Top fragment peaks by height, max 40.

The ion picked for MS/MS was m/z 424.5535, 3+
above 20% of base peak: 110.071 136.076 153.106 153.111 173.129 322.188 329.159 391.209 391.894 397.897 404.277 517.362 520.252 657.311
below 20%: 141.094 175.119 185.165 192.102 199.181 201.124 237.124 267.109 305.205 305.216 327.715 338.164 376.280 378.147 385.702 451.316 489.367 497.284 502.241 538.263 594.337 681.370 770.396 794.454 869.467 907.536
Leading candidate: (+304.21)-VLHES(+79.97)FR (firm)
Chemical formula: C47[13C]7H87N15[15N]O17P
Calculated monoisotopic mass: 1270.6378 Da
Precursor error: +0.7 ppm
Explained intensity: 64%
Cleavages seen: 5 of 6
Peak assignments:
* 110.07 = imm. H
* 175.12 = y1
* 267.11 = int(HE)
* 305.22 = intact tag
* 322.19 = y2
* 327.72 = b3(2+)
* 329.16 = y5-98(2+)
* 376.28 = a1
* 378.15 = y5(2+)
* 385.70 = y6-98(2+)
* 391.21 = y3-98
* 391.89 = precursor-98(3+)
* 404.28 = b1
* 489.37 = a2
* 517.36 = b2
* 520.25 = y4-98
* 657.31 = y5-98
* 770.40 = y6-98

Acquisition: The sample originates from Phaeodactylum tricornutum. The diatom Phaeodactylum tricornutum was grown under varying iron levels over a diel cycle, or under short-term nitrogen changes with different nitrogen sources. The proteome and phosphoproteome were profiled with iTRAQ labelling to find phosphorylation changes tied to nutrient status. Sample details: material: cells; fraction: fraction 2. The measurements were made on LTQ Orbitrap Velos.